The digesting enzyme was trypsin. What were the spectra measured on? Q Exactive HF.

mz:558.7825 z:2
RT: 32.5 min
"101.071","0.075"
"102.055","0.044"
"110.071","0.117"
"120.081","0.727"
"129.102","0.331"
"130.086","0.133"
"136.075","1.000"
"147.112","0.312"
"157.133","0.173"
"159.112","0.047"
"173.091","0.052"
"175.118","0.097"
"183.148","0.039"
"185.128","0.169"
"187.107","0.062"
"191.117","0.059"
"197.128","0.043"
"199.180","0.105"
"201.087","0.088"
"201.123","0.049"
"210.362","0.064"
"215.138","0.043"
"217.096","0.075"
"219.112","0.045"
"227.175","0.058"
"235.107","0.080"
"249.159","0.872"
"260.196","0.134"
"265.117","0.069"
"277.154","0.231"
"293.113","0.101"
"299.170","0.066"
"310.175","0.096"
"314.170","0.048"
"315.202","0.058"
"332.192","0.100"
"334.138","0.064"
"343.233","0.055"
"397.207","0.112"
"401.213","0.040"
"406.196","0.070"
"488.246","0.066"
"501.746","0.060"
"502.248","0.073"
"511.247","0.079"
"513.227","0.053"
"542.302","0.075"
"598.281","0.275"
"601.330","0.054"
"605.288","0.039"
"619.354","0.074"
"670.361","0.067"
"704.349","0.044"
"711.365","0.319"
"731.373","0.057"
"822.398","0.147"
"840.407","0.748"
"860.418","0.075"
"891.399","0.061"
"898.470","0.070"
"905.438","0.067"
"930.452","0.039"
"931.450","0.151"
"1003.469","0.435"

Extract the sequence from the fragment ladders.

With m/z 558.7825 and charge 2+, the precursor has a neutral mass of 1115.550 Da.

y ladder, starting at 19.018 for water plus a proton, read from the C-terminus:
y1 147.112: +128.094 = K
y2 310.175: +163.063 = Y
y3 397.207: +87.032 = S
y4 511.247: +114.040 = N
y5 598.281: +87.034 = S
y6 711.365: +113.084 = L/I
y7 840.407: +129.042 = E
y8 1003.469: +163.062 = Y
MH+ - last y ion: 113.09 = L/I

In the b series, reading runs from the N-terminus and begins at a proton (1.007):
b2 277.154: +276.147 = tentatively L/I + Y, order unknown
b3 406.196: +129.042 = E

IYELSNSYK matches; calculated mass 1115.550 Da. Caveat: nothing in these steps tells L from I.

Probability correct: 99%
Annotation: 147.11 y1; 310.18 y2; 397.21 y3; 511.25 y4; 598.28 y5; 711.37 y6; 840.41 y7; 1003.47 y8; 277.15 b2; 406.20 b3; 129.10 y1-H2O; 130.09 y1-NH3; 822.40 y7-H2O; 249.16 a2; 201.12 internal LS; 265.12 internal YE-CO; 293.11 internal YE; 102.06 immonium E; 136.08 immonium Y